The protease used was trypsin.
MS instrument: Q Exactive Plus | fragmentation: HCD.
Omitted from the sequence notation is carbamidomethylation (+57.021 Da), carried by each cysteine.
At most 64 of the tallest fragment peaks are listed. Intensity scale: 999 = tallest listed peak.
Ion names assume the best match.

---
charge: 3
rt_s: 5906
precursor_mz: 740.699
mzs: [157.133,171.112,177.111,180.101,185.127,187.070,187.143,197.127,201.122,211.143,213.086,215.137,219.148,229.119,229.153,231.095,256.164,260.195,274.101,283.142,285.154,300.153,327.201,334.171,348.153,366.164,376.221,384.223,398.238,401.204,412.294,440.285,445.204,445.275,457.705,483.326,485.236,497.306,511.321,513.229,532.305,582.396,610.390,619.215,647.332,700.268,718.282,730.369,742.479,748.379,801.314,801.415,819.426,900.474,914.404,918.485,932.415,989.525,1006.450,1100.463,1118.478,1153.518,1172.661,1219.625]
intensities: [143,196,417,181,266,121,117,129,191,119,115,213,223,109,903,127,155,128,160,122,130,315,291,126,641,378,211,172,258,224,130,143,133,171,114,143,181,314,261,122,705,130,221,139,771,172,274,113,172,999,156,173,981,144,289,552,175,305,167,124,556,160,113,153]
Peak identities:
* 748.379 = y7+
* 647.332 = y6+
* 532.305 = y5+
* 1118.478 = b11+
* 918.485 = y9+
* 300.153 = int IAD
* 989.525 = y10+
* 914.404 = b9-H2O+
* 718.282 = b7+
* 185.127 = int IA
* 401.204 = y8-H2O++
* 215.137 = int TI
* 171.112 = int AV
* 201.122 = int VT
* 932.415 = b9+
* 700.268 = b7-H2O+
* 445.275 = y4+
* 274.101 = b3+
* 801.314 = b8-H2O+
* 900.474 = y9-H2O+
* 157.133 = int IA-CO
* 619.215 = b6+
* 197.127 = int TI-H2O
* 260.195 = y2+
* 231.095 = int ET
* 1100.463 = b11-H2O+
* 187.070 = int GE
* 187.143 = int TI-CO
* 213.086 = int ET-H2O
* 730.369 = y7-H2O+
* 229.119 = int DL
Proposed peptide: SGETEDVTIADLAVATN[Deamidated]SGQIK - 99%
Backbone bonds with an ion: 12 of 21; Neutral mass: 2219.075 Da